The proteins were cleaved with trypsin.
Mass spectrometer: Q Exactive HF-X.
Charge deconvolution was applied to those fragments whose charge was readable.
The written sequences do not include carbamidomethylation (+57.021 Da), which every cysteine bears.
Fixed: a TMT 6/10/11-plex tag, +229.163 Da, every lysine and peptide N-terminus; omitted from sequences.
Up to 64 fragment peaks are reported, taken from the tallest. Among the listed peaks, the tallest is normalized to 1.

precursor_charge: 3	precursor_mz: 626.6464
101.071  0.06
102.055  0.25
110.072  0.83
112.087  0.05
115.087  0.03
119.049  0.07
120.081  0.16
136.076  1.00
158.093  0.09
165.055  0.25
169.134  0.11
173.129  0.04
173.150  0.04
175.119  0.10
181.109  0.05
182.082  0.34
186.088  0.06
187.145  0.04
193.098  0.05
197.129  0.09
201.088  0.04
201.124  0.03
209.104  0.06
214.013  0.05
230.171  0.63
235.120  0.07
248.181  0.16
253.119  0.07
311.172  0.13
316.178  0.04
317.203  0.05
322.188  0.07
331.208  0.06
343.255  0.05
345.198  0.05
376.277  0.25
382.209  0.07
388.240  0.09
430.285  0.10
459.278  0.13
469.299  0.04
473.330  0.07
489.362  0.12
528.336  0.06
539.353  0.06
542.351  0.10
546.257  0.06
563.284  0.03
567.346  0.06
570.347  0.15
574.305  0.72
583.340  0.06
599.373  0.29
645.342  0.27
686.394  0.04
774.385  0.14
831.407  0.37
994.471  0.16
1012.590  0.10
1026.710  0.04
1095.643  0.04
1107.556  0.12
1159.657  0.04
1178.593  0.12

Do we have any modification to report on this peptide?
None to report.

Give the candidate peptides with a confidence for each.
SAADAEGYLAHPVNAY
Confidence in the match: 0.99

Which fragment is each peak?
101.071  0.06 none
102.055  0.25 Imm-E
110.072  0.83 Imm-H
112.087  0.05 none
115.087  0.03 none
119.049  0.07 none
120.081  0.16 none
136.076  1.00 Imm-Y
158.093  0.09 NA-CO internal
165.055  0.25 none
169.134  0.11 PV-CO internal
173.129  0.04 none
173.150  0.04 none
175.119  0.10 none
181.109  0.05 AH-CO internal
182.082  0.34 y_1+
186.088  0.06 NA internal
187.145  0.04 none
193.098  0.05 none
197.129  0.09 PV internal
201.088  0.04 AE internal
201.124  0.03 none
209.104  0.06 AH internal
214.013  0.05 none
230.171  0.63 whole tag
235.120  0.07 HP internal
248.181  0.16 none
253.119  0.07 y_2+
311.172  0.13 PVN internal
316.178  0.04 none
317.203  0.05 b_1+
322.188  0.07 LAH internal
331.208  0.06 none
343.255  0.05 none
345.198  0.05 none
376.277  0.25 none
382.209  0.07 PVNA internal
388.240  0.09 b_2+
430.285  0.10 none
459.278  0.13 b_3+
469.299  0.04 none
473.330  0.07 none
489.362  0.12 none
528.336  0.06 none
539.353  0.06 none
542.351  0.10 none
546.257  0.06 y_5-NH3+
563.284  0.03 y_5+
567.346  0.06 none
570.347  0.15 none
574.305  0.72 b_4+
583.340  0.06 none
599.373  0.29 none
645.342  0.27 b_5+
686.394  0.04 none
774.385  0.14 b_6+
831.407  0.37 b_7+
994.471  0.16 b_8+
1012.590  0.10 none
1026.710  0.04 none
1095.643  0.04 none
1107.556  0.12 b_9+
1159.657  0.04 none
1178.593  0.12 b_10+